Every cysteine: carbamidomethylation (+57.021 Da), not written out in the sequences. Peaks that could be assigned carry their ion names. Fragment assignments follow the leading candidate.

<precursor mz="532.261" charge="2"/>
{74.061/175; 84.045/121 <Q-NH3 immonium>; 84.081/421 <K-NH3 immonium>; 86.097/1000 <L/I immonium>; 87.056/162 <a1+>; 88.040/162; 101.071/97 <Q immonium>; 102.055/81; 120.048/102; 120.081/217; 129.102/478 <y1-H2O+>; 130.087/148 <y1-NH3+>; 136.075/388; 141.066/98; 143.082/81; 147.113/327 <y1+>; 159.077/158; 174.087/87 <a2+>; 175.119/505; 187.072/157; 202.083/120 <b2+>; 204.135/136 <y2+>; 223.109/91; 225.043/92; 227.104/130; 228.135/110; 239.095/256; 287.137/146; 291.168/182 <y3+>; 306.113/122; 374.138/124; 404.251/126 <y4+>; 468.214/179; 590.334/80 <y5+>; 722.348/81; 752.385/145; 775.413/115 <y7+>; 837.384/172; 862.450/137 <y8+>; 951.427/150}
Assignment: NSSGQWISGK
Confidence: confident
Calculated mass: 1062.5094 Da | Share of listed intensity explained: 49% | Backbone bonds with an ion: 7 of 9 | Neutral mass: 1062.507 Da | Residues whose order the peaks leave open: N1-S2, G4-Q5

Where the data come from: Organism of origin: Flavobacterium johnsoniae. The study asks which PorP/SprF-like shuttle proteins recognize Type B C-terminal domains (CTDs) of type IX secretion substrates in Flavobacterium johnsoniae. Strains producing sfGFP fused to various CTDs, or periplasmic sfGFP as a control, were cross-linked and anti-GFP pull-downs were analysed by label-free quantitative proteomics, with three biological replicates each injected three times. Experimental condition: strain: CJ1827 (streptomycin-resistant derivative of ATCC 17061); material: cell lysate; medium: Casitone Yeast Extract (CYE); extract: anti-GFP co-immunoprecipitation after DSSO cross-linking. Proteins were subjected to digestion with trypsin. Measured on Q Exactive Plus. The software merged each recognised isotope cluster into one peak at charge 1.